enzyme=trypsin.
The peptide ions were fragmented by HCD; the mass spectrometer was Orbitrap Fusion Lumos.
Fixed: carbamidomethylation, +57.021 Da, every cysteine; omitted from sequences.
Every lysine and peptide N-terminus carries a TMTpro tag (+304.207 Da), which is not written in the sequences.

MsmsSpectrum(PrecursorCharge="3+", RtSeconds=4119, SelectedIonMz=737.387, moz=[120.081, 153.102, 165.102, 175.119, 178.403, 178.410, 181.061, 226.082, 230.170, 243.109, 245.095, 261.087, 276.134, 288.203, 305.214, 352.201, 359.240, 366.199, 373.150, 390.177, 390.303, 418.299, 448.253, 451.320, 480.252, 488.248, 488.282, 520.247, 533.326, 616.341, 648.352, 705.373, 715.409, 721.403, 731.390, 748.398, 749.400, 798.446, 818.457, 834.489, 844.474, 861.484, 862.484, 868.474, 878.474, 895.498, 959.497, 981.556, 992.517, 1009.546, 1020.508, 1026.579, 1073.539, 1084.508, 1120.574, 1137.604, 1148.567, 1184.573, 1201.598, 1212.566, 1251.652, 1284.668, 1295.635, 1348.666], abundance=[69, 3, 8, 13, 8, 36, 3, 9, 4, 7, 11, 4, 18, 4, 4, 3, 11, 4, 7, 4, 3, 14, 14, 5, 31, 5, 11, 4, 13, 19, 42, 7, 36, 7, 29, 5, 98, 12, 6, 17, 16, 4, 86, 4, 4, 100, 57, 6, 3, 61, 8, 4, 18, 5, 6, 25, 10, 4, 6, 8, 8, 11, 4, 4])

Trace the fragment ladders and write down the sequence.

Precursor at m/z 737.387 and 3+, hence neutral mass 2209.139 Da.

From the C-terminus, the y series, with water plus one proton (19.018) as its origin:
y1 175.119: +156.101 = R
y2 288.203: +113.084 = L/I
y3 359.240: +71.037 = A
y4 488.282: +129.042 = E
y5 616.341: +128.059 = Q
y6 715.409: +99.068 = V
y8 959.497: +244.088 = a gap that could be D + E, or M(+15.99) + P
y9 1073.539: +114.042 = N
y10 1201.598: +128.059 = Q
y11 1348.666: +147.068 = F
Last y ion to MH+: 861.48 = unidentified residues

b ladder (N-terminus first), start = proton (1.007):
b1 418.299: +417.292 = L/I with the terminal +304.21
b2 533.326: +115.027 = D
b3 648.352: +115.026 = D
b4 749.400: +101.048 = T
b5 862.484: +113.084 = L/I
b6 1009.546: +147.062 = F
b7 1137.604: +128.058 = Q
b8 1251.652: +114.048 = N

Together the steps give LDDTLFQN(244.088 Da)VQEALR, with each open stretch written as its mass. I and L are not distinguished.

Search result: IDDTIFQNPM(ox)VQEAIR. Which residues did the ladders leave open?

244.088: PM(ox), 244.088 by calculation
Total: 2209.137 Da calculated, 2209.139 Da from the precursor.

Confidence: 99%
Peak assignments:
895.498  y8-CH4SO
749.400  b4
862.484  b5
120.081  imm(F)
1009.546  b6
959.497  y8
648.352  b3
715.409  y6
480.252  y8++
1137.604  b7
616.341  y5
1073.539  y9
276.134  internal FQ
834.489  a5
844.474  b5-H2O
418.299  b1
448.253  y8-CH4SO++
533.326  b2
175.119  y1
798.446  y7-CH4SO
488.282  y4
1284.668  y11-CH4SO
245.095  internal PM(ox)
359.240  y3
1251.652  b8
243.109  internal QN
721.403  a4
1120.574  b7-NH3
1201.598  y10
981.556  a6
305.214  intact tag
390.177  internal FQN
1348.666  y11
288.203  y2
1184.573  y10-NH3
390.303  a1